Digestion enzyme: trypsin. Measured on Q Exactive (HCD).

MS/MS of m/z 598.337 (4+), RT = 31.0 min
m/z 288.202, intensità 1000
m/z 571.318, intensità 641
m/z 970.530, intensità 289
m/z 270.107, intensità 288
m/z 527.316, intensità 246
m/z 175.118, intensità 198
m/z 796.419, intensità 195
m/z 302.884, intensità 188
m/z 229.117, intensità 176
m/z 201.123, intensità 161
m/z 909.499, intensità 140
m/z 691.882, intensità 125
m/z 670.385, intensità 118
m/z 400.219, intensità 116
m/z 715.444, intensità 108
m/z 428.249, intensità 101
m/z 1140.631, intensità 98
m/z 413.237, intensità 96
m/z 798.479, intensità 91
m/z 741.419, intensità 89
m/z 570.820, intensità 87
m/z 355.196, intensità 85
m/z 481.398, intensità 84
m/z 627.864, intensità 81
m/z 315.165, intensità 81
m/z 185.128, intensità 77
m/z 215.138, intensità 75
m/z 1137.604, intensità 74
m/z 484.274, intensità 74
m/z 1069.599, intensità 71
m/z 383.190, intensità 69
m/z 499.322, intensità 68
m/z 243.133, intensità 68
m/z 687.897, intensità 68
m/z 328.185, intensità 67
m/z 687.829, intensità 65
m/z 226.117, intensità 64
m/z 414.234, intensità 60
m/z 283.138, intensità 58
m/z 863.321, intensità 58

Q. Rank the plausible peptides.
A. AKDIVPGDIVEIAVGDKVPADIR, high, 99%

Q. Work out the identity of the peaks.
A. y2 (288.202) | y5 (571.318) | y9 (970.530) | internal PGD (270.107) | b5 (527.316) | y1 (175.118) | b8 (796.419) | internal DI (229.117) | internal DI-CO (201.123) | b9 (909.499) | y13²⁺ (691.882) | y6 (670.385) | internal VGDK (400.219) | b4 (428.249) | y11 (1140.631) | internal VEIA (413.237) | y7 (798.479) | y14²⁺ (741.419) | y11²⁺ (570.820) | b3 (315.165) | internal IA (185.128) | internal EI-CO (215.138) | b11 (1137.604) | y10 (1069.599) | internal PGDI (383.190) | a5 (499.322) | internal EI (243.133) | internal DIV (328.185)

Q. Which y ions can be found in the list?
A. y1, y2, y5, y6, y7, y9, y10, y11, y13 and y14.